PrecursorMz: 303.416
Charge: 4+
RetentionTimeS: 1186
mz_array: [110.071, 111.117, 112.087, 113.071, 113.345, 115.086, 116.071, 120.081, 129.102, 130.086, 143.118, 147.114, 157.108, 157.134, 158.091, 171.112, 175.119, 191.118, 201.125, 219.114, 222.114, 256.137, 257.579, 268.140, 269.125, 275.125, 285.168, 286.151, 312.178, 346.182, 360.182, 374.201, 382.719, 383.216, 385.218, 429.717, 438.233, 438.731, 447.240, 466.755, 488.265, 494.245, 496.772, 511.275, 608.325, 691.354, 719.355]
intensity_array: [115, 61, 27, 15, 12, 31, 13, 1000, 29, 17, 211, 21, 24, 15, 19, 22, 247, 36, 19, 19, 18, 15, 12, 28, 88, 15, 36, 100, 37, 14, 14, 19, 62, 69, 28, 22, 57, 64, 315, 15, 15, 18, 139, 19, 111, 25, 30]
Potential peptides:
#1 FAVERPQAHR, very high, 99%
Chemical formula: C53H83N19O14; Bond coverage: 8 of 9; Neutral mass: 1209.635 Da
Assignments: 110.071 (imm. H) | 112.087 (imm. R-NH3) | 120.081 (imm. F) | 143.118 (AV-CO internal) | 157.108 (y1-H2O) | 158.091 (y1-NH3) | 171.112 (AV internal) | 175.119 (y1) | 191.118 (a2) | 219.114 (b2) | 256.137 (y4²⁺) | 268.140 (ER-H2O internal) | 286.151 (ER internal) | 312.178 (y2) | 346.182 (b9³⁺) | 374.201 (y6-NH3²⁺) | 382.719 (y6²⁺) | 383.216 (y3) | 385.218 (VER internal) | 438.233 (y7-H2O²⁺) | 438.731 (y7-NH3²⁺) | 447.240 (y7²⁺) | 488.265 (y8-NH3²⁺) | 494.245 (y4-NH3) | 496.772 (y8²⁺) | 511.275 (y4) | 608.325 (y5)

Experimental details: The material is from Homo sapiens. Sample conditions: strain: U2OS; material: cells; genotype: TMEM55B wild type-GFP expression (adenovirus); treatment: sodium arsenite; dose: 300 µM; time: 2 h; extract: GFP pull-down, gel band, chymotrypsin digest. Recorded with HCD fragmentation (instrument: Orbitrap Fusion Lumos).